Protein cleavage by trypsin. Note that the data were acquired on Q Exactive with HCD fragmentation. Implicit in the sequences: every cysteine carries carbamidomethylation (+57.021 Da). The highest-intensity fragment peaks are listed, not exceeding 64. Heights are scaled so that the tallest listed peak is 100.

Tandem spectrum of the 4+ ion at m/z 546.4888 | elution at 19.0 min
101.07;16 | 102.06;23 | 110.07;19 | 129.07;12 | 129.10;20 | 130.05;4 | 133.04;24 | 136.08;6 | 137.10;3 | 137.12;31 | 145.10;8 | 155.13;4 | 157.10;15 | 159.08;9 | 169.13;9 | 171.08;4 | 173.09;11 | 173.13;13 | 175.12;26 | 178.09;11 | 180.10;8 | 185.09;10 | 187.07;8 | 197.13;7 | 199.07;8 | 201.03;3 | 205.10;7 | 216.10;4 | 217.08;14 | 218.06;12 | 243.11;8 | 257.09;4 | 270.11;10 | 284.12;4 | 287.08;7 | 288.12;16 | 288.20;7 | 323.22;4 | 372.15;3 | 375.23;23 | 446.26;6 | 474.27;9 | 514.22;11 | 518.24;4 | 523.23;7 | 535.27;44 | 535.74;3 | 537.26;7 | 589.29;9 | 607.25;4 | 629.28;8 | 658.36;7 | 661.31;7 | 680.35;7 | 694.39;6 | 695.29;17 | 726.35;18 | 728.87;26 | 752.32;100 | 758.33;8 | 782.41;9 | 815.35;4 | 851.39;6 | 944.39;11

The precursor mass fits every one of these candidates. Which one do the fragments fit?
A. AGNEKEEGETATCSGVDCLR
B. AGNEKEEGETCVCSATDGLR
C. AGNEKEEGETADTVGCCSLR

It's C: AGNEKEEGETADTVGCCSLR.

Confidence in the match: 99%
Ions assigned: 101.07 -> a(2), 102.06 -> immonium E, 129.07 -> b(2), 129.10 -> int. VG-CO, 133.04 -> immonium C(cam), 145.10 -> int. TA-CO, 157.10 -> int. VG, 159.08 -> int. EG-CO, 173.09 -> int. TA, 175.12 -> y(1), 187.07 -> int. EG, 199.07 -> int. DT-H2O, 217.08 -> int. DT, 218.06 -> int. GC, 243.11 -> b(3), 270.11 -> int. GET-H2O, 288.12 -> int. GET, 288.20 -> y(2), 372.15 -> b(4), 375.23 -> y(3), 514.22 -> b(10)-H2O++, 518.24 -> y(4)-NH3, 523.23 -> b(10)++, 535.27 -> y(4), 607.25 -> b(12)-H2O++, 629.28 -> b(6), 695.29 -> y(5), 752.32 -> y(6), 758.33 -> b(7), 815.35 -> b(8), 851.39 -> y(7), 944.39 -> b(9)